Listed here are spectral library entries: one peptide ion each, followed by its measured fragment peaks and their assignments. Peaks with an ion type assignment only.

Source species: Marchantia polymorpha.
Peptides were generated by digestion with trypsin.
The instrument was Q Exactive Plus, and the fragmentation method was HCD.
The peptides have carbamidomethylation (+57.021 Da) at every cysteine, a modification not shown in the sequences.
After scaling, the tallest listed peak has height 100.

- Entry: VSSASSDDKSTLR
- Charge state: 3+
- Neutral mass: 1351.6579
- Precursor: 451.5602
mass | abundance % | assignment
627.2993 | 100 | y(12)(2+)
583.7834 | 78 | y(11)(2+)
175.1189 | 74 | y(1)
159.1126 | 72 | a(2)
540.2667 | 64 | y(10)(2+)
504.7497 | 61 | y(9)(2+)
834.4211 | 39 | y(7)
476.2814 | 36 | y(4)
921.4642 | 34 | y(8)
618.2880 | 33 | y(12)-H2O(2+)
1008.4881 | 32 | y(9)
604.3779 | 31 | y(5)
228.0979 | 27 | SSA-H2O internal
187.1071 | 25 | b(2)
158.0918 | 22 | y(1)-NH3
461.2344 | 21 | y(8)(2+)
246.1083 | 19 | SSA internal
//
Confidence in the match: high